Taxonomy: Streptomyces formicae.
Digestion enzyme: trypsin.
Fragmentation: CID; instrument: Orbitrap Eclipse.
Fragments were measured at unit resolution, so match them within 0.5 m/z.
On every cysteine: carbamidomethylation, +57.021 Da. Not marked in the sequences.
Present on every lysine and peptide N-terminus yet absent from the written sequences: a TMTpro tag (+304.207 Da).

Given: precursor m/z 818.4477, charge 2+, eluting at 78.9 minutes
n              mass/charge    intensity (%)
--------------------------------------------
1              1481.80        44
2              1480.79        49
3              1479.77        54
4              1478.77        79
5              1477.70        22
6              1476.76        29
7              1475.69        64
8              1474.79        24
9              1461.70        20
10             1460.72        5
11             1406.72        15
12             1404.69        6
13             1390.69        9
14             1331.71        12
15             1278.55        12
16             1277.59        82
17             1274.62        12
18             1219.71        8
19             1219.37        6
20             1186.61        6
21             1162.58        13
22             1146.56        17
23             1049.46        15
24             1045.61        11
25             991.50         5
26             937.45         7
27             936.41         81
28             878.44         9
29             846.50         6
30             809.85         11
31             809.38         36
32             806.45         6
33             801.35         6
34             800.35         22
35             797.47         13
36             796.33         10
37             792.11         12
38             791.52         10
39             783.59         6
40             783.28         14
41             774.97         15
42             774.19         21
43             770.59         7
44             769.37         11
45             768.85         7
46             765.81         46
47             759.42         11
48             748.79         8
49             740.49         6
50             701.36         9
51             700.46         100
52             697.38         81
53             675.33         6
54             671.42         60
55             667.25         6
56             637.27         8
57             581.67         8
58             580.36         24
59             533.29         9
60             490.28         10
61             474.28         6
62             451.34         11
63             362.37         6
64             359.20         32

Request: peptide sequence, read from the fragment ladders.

The precursor ion (m/z 818.4477, charge 2+) has a neutral mass of 1634.881 Da.

With water plus a proton (19.018) as the starting point, the y ladder from the C-terminus reads:
y ion 359.20: +340.18 = an unresolved gap
y ion 474.28: +115.08 = D
y ion 700.46: +226.18 = possibly E + P, or L/I + L/I
y ion 1045.61: +345.15 = an unresolved gap
y ion 1146.56: +100.95 = T
y ion 1274.62: +128.06 = possibly Q, or A + G
Interval from the last y ion to the full peptide (MH+): 361.27 = G with the terminal +304.21

Stepping through the b ions from the N-terminus, beginning from a proton (1.007):
b1 362.37: +361.36 = G with the terminal +304.21
b ion 490.28: +127.91 = possibly Q, or A + G
b ion 936.41: +446.13 = an unresolved gap
b ion 1049.46: +113.05 = L/I
b ion 1162.58: +113.12 = L/I
b ion 1277.59: +115.01 = D
b ion 1390.69: +113.10 = L/I
b ion 1461.70: +71.01 = A
Final b -> MH+ less water: 156.18 = R

What the steps support is G[gap 127.91]T[gap 345.15]LLDLAR; they leave the rest open. L = Leu or Ile.

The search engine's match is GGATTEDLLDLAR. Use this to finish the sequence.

GA weighs 128.059, for the gap of 127.91.
TED weighs 345.117, for the gap of 345.15.
The peptide's calculated mass is 1634.880 Da.

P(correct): 0.99
Identified fragments:
- y3+, 359.20
- b1+, 362.37
- y4+, 474.28
- b3+, 490.28
- b5-NH3+, 675.33
- y6+, 700.46
- y6+ isotope, 701.36
- y7-H2O+, 797.47
- prec-H2O++, 809.38
- b7+, 936.41
- b7+ isotope, 937.45
- y9+, 1045.61
- b8+, 1049.46
- y10+, 1146.56
- b9+, 1162.58
- y12+, 1274.62
- b10+, 1277.59
- b10+ isotope, 1278.55
- b11+, 1390.69
- b12+, 1461.70